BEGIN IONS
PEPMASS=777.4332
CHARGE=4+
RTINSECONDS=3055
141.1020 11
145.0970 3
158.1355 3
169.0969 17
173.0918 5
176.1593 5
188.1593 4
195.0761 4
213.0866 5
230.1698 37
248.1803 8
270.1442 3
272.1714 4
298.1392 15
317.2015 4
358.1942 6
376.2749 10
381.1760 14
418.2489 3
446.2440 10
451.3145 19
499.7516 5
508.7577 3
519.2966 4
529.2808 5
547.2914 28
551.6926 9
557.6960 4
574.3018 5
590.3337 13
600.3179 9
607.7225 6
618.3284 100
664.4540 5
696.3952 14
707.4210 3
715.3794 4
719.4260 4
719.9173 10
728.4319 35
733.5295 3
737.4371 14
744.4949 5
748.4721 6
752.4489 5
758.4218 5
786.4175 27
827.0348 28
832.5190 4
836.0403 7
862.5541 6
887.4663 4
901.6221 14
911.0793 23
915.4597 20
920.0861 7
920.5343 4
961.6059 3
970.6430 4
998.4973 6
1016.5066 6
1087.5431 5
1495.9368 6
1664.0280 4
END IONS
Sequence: [TMT6plex]-SETAPAETATPAPVEK[TMT6plex]S[Phospho]PAK[TMT6plex]K[TMT6plex]
Match confidence: secure
Modifications: a TMT 6/10/11-plex tag on the N-terminus, a TMT 6/10/11-plex tag on K16, phosphorylation on S17, a TMT 6/10/11-plex tag on K20 and a TMT 6/10/11-plex tag on K21; Elemental formula: C123[13C]16H233N28[15N]4O44P; Theoretical neutral mass: 3105.7134 Da; Matched intensity: 68%; Taxon: Homo sapiens; Measured neutral mass: 3105.704 Da; Residues the ladder does not order: T10-S17, P18-A19
Peak assignments:
376.2749: y1
733.5295: y2
901.6221: y4
451.3145: y4++
317.2015: b1
446.2440: b2
547.2914: b3
618.3284: b4
715.3794: b5
786.4175: b6
915.4597: b7
1016.5066: b8
1087.5431: b9
970.6430: y5-H3PO4
664.4540: y6-H3PO4++
827.0348: y9-H3PO4++
862.5541: y10-H3PO4++
911.0793: y11-H3PO4++
961.6059: y12-H3PO4++
529.2808: b3-H2O
600.3179: b4-H2O
998.4973: b8-H2O
418.2489: a2
519.2966: a3
590.3337: a4
758.4218: a6
887.4663: a7
141.1020: internal-AP-CO
145.0970: internal-TA-CO
169.0969: internal-AP
173.0918: internal-TA
270.1442: internal-TAP
298.1392: internal-PAE
230.1698: tag ion

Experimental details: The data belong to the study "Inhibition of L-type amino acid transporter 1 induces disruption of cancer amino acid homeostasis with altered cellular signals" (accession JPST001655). Species of origin: Homo sapiens. Phosphoproteomics of three human biliary tract cancer cell lines treated briefly with the LAT1 inhibitor JPH203 versus untreated controls. Cells were treated for 15 or 30 minutes to find immediate phosphorylation signaling changes. Sample conditions: material: biliary tract cancer cells; strain: KKU-213; time: 30 min; extract: Fe(III)-IMAC phosphopeptide enrichment. The enzyme used for digestion was trypsin. MS used: Q Exactive.